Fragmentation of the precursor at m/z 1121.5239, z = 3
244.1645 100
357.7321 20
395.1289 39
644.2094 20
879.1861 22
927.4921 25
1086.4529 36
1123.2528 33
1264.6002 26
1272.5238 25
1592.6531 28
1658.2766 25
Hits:
  (+27.99)-HGGDIFSTDQWYGVGTGLTNETAGNNDLGIPK (prob. 35%)
Matched peaks:
y2: 244.1645
y9: 927.4921
b4: 395.1289
b10: 1086.4529
b11: 1272.5238

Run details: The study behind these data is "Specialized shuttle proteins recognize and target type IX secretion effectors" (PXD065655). In terms of species, the sample is from Flavobacterium johnsoniae. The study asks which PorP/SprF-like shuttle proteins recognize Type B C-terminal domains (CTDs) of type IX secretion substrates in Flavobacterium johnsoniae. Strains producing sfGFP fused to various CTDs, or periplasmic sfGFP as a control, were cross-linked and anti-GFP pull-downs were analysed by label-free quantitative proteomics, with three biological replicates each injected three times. Experimental condition: strain: CJ1827 (streptomycin-resistant derivative of ATCC 17061); material: cell lysate; medium: Casitone Yeast Extract (CYE); extract: anti-GFP co-immunoprecipitation after DSSO cross-linking. Enzyme: trypsin. Mass spectrometer used: Q Exactive Plus. The peak lists were processed by MaxQuant, which moves fragments of known charge to their 1+ m/z.